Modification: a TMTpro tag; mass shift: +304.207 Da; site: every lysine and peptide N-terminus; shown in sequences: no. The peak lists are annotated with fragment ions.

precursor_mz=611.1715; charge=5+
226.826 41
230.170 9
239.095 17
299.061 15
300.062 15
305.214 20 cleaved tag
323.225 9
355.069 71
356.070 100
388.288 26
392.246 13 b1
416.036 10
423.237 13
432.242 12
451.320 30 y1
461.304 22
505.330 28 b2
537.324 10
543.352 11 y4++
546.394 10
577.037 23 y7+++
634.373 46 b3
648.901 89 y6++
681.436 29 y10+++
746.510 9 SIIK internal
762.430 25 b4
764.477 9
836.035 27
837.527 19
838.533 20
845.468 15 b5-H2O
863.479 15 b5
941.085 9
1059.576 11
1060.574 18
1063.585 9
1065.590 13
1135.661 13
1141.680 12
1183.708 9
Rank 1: SIEQTFSIIKPNAMKK
Reliability: high
Also possible: none found
Modified residues: only the fixed ones
Theoretical neutral mass: 3050.8308 Da
Backbone bonds with an ion: 10 of 15
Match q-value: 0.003
Taxon: Bdellovibrio bacteriovorus
Observed mass: 3050.821 Da
Residues the ladder does not order: S7-I9, P11-N12, A13-K15

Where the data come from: The sample material stems from Bdellovibrio bacteriovorus HD100. Sample conditions: strain: HD100 and K-12 MG1655; material: cell pellet; genotype: wild type; medium: Ca/HEPES buffer. Protease for the digest: trypsin. Mass spectrometer used: Orbitrap Fusion Lumos.